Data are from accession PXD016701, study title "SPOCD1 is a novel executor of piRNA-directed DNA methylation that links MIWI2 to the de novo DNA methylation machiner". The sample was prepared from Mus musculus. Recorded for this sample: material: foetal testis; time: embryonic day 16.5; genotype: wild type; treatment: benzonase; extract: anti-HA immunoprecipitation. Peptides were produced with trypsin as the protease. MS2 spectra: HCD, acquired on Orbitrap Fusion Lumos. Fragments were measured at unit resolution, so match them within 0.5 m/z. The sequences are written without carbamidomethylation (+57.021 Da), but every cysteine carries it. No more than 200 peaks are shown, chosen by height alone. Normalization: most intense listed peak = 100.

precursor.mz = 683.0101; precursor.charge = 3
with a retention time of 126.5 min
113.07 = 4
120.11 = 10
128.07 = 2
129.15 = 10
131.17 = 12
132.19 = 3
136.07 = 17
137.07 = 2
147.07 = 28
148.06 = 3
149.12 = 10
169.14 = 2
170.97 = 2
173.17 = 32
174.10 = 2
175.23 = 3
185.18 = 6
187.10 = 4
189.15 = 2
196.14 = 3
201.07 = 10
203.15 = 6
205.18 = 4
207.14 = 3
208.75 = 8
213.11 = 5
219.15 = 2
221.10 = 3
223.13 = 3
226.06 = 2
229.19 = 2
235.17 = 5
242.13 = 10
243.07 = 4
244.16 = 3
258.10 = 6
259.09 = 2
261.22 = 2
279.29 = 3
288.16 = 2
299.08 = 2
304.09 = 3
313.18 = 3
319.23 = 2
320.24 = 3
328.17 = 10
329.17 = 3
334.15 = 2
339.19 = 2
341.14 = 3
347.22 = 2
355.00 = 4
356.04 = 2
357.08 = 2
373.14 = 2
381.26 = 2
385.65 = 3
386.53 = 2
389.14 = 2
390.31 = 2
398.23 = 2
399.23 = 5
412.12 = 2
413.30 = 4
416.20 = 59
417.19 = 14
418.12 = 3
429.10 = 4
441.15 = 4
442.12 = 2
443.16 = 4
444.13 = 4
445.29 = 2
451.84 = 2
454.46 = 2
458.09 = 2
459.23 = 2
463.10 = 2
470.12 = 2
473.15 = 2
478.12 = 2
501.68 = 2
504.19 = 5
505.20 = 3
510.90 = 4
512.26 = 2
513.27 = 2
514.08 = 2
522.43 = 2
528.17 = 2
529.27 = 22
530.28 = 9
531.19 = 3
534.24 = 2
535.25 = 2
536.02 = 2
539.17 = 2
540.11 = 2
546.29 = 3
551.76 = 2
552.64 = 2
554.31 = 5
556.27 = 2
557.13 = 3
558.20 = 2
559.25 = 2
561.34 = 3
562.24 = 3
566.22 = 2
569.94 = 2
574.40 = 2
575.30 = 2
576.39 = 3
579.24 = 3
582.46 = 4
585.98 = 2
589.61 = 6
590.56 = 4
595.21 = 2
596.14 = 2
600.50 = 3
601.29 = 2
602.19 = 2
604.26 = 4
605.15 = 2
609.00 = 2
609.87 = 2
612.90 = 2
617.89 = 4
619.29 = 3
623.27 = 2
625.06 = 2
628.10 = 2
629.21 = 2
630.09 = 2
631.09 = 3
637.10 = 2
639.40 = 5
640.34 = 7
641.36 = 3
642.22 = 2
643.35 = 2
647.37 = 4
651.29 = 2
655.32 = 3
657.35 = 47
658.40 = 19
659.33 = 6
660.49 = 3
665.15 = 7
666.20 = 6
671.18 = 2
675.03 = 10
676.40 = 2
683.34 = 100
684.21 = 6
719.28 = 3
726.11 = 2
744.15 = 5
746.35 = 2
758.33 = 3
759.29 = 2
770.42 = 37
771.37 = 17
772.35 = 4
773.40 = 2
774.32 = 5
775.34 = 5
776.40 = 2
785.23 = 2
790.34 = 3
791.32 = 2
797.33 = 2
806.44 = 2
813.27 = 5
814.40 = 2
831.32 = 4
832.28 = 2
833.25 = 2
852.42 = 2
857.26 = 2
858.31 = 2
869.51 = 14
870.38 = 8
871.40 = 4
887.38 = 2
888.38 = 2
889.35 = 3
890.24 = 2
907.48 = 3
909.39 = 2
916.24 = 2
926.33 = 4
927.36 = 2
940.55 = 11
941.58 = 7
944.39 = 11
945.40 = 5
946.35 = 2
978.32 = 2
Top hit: SIGMDPDDIYAVIQIPGSR
Assignment confidence: secure, 99%
Mods: none; Calculated monoisotopic mass: 2046.0092 Da; Mass error: -0.4 ppm; Intensity explained: 38%; Protein match: Zinc finger CCHC domain-containing protein 3 (Zcchc3, Q8BPK2); Measured neutral mass: 2046.008 Da; Order not fixed by the main ion series: S1-I2, P6-D8, P16-R19
Labelled peaks: y4 at 416.20 | y4^2+ at 208.75 | y5 at 529.27 | y6 at 657.35 | y7 at 770.42 | y8 at 869.51 | y9 at 940.55 | b2 at 201.07 | b3 at 258.10 | b4 at 389.14 | b5 at 504.19 | b8 at 831.32 | b9 at 944.39 | b10^2+ at 554.31 | b11^2+ at 589.61 | y6-17 at 640.34 | a2 at 173.17 | immonium Y at 136.07 | y4 iso1 at 417.19 | y5 iso1 at 530.28 | y6-17 iso1 at 641.36 | y6 iso1 at 658.40 | y7 iso1 at 771.37 | b8 iso1 at 832.28 | y8 iso1 at 870.38 | y9 iso1 at 941.58 | b9 iso1 at 945.40